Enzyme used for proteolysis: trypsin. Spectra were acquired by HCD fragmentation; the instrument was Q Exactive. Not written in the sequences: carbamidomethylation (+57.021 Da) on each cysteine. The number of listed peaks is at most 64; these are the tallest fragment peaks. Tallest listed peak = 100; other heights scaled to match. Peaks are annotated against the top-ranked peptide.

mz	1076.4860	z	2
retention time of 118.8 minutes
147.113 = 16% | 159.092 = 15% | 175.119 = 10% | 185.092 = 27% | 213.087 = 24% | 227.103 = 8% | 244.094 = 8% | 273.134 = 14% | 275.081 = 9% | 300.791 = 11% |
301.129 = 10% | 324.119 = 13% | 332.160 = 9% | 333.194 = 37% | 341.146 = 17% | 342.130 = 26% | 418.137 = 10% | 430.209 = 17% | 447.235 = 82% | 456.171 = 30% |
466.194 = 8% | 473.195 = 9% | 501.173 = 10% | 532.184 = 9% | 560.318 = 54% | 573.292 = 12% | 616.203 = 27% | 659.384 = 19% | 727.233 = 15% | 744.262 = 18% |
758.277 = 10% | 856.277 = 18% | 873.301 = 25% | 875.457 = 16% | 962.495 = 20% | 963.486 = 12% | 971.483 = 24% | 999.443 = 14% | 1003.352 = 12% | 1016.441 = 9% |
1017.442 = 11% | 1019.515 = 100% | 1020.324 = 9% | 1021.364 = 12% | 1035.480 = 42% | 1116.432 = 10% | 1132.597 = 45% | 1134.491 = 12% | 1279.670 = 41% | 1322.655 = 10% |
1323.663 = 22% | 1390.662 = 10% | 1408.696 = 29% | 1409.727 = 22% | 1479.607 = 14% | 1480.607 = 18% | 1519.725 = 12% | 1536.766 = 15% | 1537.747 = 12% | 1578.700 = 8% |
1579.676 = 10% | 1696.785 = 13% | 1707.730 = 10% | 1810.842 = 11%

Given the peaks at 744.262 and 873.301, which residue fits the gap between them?
The interval measures 129.039 and matches glutamate (E), residue mass 129.043.

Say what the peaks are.
147.113 [y1] | 333.194 [y2] | 447.235 [y3] | 560.318 [y4] | 659.384 [y5] | 875.457 [y7] | 962.495 [y8] | 1019.515 [y9] | 1132.597 [y10] | 1279.670 [y11] | 1408.696 [y12] | 1536.766 [y13] | 1696.785 [y14] | 1810.842 [y15] | 213.087 [b2] | 342.130 [b3] | 456.171 [b4] | 616.203 [b5] | 744.262 [b6] | 873.301 [b7] | 430.209 [y3-NH3] | 1519.725 [y13-NH3] | 324.119 [b3-H2O] | 727.233 [b6-NH3] | 856.277 [b7-NH3] | 1003.352 [b8-NH3] | 1116.432 [b9-NH3] | 185.092 [a2] | 227.103 [internal PE] | 244.094 [internal EN] | 273.134 [internal NW-CO] | 275.081 [internal NC] | 301.129 [internal NW] | 341.146 [internal PEN] | 418.137 [internal CQE] | 501.173 [internal PENC] | 532.184 [internal ENCQ] | 758.277 [internal PENCQE] | 159.092 [immonium W]

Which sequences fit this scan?
DPENCQEFLGSSEVINWK 0.99

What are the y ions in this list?
y1, y2, y3, y4, y5, y7, y8, y9, y10, y11, y12, y13, y14 and y15.

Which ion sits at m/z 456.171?
m/z 456.171 is b4: the first 4 residues (DPEN), charge 1+.